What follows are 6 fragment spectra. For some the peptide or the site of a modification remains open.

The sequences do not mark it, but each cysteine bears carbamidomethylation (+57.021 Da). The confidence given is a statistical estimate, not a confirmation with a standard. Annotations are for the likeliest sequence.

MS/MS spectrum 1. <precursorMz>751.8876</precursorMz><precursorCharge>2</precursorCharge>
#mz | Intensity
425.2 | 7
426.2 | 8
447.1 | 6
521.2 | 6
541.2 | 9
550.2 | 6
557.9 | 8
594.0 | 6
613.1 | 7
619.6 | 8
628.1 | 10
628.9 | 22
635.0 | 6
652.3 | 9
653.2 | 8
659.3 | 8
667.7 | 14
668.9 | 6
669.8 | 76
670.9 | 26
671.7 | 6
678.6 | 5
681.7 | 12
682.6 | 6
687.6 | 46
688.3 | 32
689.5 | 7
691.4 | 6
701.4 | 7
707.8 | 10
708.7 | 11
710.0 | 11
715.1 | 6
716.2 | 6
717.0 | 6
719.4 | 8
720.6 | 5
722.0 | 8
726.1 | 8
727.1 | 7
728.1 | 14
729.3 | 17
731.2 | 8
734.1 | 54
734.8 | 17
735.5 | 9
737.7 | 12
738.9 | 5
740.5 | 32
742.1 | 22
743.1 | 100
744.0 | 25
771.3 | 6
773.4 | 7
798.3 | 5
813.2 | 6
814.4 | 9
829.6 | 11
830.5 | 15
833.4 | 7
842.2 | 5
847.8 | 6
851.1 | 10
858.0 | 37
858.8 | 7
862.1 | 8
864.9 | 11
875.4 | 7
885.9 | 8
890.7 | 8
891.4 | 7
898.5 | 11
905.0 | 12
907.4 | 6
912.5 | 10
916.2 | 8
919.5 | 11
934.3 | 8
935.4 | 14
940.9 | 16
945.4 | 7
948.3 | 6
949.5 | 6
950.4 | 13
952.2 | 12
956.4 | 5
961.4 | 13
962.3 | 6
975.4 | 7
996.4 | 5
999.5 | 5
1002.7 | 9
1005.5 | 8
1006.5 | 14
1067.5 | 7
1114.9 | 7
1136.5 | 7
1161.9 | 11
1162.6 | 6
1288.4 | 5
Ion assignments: no assignments
Peptide: unassigned
Neutral mass: 1501.761 Da

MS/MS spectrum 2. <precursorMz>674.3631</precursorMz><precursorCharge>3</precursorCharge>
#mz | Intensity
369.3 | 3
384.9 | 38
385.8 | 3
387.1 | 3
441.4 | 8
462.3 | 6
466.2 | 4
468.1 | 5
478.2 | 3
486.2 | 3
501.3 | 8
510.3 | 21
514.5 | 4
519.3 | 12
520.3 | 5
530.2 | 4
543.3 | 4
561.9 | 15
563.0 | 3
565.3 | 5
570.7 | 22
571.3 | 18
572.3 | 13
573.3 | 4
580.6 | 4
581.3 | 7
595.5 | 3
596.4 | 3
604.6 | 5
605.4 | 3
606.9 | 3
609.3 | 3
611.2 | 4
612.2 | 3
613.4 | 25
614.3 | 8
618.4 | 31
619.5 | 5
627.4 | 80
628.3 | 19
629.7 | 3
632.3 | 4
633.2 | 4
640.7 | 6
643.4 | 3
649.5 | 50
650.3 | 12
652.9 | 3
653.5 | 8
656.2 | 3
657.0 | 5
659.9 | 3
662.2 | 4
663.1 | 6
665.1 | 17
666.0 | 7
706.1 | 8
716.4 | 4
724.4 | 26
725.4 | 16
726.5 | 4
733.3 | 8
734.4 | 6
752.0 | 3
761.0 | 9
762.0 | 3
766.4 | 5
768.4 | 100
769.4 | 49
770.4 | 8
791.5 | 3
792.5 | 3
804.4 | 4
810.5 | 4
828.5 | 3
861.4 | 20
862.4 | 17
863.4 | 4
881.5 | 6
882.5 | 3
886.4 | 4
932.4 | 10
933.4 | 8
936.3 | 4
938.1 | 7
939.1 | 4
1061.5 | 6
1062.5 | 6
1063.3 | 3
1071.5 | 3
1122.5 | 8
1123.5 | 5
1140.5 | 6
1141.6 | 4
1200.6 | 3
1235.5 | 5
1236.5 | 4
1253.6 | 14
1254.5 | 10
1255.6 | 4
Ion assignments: 501.3 is y5 | 768.4 is y8 | 384.9 is y8++ | 881.5 is y9 | 441.4 is y9++ | 1200.6 is y12 | 649.5 is y13++ | 611.2 is b6 | 724.4 is b7 | 936.3 is b9 | 1140.5 is b11 | 570.7 is b11++ | 1253.6 is b12 | 627.4 is b12++ | 761.0 is b15++ | 1122.5 is b11-H2O | 561.9 is b11-H2O++ | 618.4 is b12-H2O++ | 769.4 is y8 isotope | 882.5 is y9 isotope | 1123.5 is b11-H2O isotope | 1141.6 is b11 isotope | 1254.5 is b12 isotope
Peptide: VSHSSLLPDGM(ox)LPVAPSAVK
Certainty: high, 99%
Calculated mass: 2020.0663 Da; Error: +0.6 ppm; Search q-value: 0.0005; Neutral mass: 2020.067 Da; Order not shown by the fragments: V1-L6, G10-M11, P13-A15, P16-K20

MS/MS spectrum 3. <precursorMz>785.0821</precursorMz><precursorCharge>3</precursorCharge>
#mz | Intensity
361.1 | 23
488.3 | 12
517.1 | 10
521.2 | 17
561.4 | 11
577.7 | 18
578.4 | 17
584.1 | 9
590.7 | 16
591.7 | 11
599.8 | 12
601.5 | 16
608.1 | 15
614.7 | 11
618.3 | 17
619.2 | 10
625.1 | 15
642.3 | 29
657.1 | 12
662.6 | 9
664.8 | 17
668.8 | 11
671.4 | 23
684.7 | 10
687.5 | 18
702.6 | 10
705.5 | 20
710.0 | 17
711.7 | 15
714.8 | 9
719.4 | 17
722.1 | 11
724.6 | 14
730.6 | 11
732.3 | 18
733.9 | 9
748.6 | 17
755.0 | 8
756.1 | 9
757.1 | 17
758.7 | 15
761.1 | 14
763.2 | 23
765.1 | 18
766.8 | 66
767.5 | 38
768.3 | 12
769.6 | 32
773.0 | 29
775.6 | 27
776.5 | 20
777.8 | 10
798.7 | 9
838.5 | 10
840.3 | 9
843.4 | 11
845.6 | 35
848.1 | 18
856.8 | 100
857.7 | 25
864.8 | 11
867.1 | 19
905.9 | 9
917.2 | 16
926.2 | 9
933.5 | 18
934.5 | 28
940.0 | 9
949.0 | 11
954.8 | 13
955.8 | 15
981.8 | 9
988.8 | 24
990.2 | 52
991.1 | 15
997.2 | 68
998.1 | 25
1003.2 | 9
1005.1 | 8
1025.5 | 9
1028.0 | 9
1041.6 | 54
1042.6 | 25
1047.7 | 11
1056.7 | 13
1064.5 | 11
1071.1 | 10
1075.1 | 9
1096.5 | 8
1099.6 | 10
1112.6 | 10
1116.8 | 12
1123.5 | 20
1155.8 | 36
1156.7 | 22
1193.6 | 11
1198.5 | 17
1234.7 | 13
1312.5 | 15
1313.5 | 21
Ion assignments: 488.3 is y4 | 601.5 is y5 | 845.6 is y7 | 1041.6 is y9 | 1155.8 is y10 | 856.8 is y16++ | 997.2 is y19++ | 361.1 is b3 | 642.3 is b6 | 1198.5 is b12 | 599.8 is b12++ | 1312.5 is b13 | 705.5 is b14++ | 755.0 is b15++ | 933.5 is b18++ | 990.2 is b19++ | 1047.7 is b20++ | 1042.6 is y9 isotope | 1156.7 is y10 isotope
Peptide: VNM(ox)PPSPPGFSANPVIMLLDLK
Certainty: high, 99%
Calculated mass: 2352.2222 Da; Error: +1.0 ppm; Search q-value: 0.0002; Neutral mass: 2352.224 Da; Order not shown by the fragments: V1-M3, P4-S6, P7-A12, I16-M17, L21-K22

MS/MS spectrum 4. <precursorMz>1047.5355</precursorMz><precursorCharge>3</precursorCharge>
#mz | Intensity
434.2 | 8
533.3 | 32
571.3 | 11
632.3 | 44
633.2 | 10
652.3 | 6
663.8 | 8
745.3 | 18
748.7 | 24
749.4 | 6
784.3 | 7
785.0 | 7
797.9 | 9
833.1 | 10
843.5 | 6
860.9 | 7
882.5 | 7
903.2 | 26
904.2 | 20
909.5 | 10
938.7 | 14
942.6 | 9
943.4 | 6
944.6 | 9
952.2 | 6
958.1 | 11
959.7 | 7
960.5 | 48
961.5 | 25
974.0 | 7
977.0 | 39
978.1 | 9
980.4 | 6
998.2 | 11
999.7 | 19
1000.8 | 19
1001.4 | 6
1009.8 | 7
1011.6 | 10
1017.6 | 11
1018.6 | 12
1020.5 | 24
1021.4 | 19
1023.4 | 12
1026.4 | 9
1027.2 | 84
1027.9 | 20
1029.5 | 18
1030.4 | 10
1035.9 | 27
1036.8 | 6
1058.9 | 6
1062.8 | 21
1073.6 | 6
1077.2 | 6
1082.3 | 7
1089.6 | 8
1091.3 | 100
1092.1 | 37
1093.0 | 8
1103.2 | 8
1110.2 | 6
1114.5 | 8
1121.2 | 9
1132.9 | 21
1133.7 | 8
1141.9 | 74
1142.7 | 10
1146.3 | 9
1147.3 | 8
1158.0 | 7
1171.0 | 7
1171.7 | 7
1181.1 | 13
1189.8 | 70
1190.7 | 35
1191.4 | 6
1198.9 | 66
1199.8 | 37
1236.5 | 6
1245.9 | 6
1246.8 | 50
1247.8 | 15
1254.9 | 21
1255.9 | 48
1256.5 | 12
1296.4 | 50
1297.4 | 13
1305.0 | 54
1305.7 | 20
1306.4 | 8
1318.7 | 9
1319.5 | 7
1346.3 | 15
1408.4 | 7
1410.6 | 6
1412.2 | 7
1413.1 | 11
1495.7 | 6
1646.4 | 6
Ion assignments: 1023.4 is y9 | 1495.7 is y15 | 748.7 is y15++ | 797.9 is y16++ | 903.2 is y18++ | 1027.2 is y20++ | 1062.8 is y21++ | 1091.3 is y22++ | 1141.9 is y23++ | 1198.9 is y24++ | 1305.0 is y26++ | 434.2 is b3 | 533.3 is b4 | 632.3 is b5 | 745.3 is b6 | 960.5 is b8 | 1017.6 is b9 | 1245.9 is b25++ | 942.6 is b8-H2O | 999.7 is b9-H2O | 1171.7 is b11-H2O | 1318.7 is b12-H2O | 633.2 is b5 isotope | 961.5 is b8 isotope | 1319.5 is b12-H2O isotope
Peptide: (ac)-VEYVVLNTGATM(ox)PLVGLGTGSDGSLPLHER
Certainty: high, 99%
Calculated mass: 3139.5860 Da; Error: -0.4 ppm; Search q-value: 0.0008; Neutral mass: 3139.585 Da; Order not shown by the fragments: V1-Y3, T11-M12, P13-L14, G16-S21, D22-L25, P26-R30

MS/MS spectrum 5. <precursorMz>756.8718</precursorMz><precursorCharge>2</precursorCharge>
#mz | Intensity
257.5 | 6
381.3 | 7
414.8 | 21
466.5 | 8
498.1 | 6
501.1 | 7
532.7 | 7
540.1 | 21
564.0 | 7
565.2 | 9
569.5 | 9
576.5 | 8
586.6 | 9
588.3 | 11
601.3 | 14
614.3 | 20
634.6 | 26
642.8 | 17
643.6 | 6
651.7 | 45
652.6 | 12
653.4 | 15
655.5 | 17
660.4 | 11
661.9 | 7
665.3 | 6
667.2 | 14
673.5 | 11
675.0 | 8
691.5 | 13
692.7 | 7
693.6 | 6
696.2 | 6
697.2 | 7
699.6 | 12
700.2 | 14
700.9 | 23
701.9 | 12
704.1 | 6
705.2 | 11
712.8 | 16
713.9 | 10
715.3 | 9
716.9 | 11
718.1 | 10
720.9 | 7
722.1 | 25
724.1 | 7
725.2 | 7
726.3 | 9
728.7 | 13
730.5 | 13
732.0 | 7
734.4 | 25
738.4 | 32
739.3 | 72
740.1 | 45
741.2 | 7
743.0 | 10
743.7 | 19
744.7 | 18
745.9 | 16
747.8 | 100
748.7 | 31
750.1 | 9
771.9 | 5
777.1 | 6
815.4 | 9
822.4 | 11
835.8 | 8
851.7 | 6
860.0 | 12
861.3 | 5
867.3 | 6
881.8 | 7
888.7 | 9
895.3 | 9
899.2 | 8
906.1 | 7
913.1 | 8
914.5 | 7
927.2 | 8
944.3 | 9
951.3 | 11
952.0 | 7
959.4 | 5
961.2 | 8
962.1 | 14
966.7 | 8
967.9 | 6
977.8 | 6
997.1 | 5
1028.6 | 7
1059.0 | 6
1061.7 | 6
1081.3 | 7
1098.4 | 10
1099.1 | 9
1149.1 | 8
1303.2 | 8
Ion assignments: 601.3 is y6 | 1098.4 is y10 | 651.7 is y12++ | 653.4 is b6 | 951.3 is b9-H2O | 700.2 is y7 or y13++ | 747.8 is precursor-H2O++
Peptide: LPGFHTCVGTGNPR
Certainty: high, 98%
Calculated mass: 1511.7303 Da; Error: -0.8 ppm; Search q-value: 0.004; Neutral mass: 1511.729 Da; Order not shown by the fragments: L1-P2, G3-F4, H5-T6, C7-V8, G9-R14

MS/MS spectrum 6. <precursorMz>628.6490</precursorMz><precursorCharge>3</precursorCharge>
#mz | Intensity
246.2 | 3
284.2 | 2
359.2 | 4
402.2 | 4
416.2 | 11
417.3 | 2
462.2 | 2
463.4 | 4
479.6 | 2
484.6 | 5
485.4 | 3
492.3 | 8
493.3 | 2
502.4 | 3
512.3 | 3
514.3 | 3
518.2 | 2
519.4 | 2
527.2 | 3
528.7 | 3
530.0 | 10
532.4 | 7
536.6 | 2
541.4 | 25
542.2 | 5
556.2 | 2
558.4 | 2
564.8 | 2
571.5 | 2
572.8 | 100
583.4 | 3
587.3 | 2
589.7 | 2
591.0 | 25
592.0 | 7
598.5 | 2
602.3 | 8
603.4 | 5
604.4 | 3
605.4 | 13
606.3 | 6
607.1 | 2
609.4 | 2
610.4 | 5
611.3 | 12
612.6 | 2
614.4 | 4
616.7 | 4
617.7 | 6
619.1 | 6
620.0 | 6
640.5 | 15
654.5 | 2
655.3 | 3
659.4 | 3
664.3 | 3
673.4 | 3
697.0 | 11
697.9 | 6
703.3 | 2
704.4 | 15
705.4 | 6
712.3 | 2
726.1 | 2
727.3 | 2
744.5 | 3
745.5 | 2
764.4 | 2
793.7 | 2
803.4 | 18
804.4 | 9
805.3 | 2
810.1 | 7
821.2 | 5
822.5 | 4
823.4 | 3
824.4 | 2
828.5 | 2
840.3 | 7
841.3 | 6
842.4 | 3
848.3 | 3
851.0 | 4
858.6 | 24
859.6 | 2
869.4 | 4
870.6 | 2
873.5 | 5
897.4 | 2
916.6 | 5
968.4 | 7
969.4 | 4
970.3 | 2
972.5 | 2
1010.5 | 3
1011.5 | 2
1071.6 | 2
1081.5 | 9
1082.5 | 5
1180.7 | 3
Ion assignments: 492.3 is y4 | 605.4 is y5 | 704.4 is y6 | 916.6 is y8 | 518.2 is b5 | 968.4 is b9 | 1081.5 is b10 | 541.4 is b10++ | 591.0 is b11++ | 697.0 is b13++ | 640.5 is y11++ or b12++ | 803.4 is y7 or b8-H2O | 493.3 is y4 isotope | 606.3 is y5 isotope | 705.4 is y6 isotope | 969.4 is b9 isotope | 1082.5 is b10 isotope
Peptide: M(ox)VEAASSEFIVVIDETK
Certainty: high, 99%
Calculated mass: 1882.9234 Da; Error: +0.9 ppm; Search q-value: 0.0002; Neutral mass: 1882.925 Da; Order not shown by the fragments: M1-A5, S6-F9, D14-K17

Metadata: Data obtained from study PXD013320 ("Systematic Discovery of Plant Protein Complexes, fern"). Species: Ceratopteris richardii. enzyme=trypsin. For these measurements the instrument was Orbitrap Fusion. Expect fragment mass errors of up to 0.5 m/z.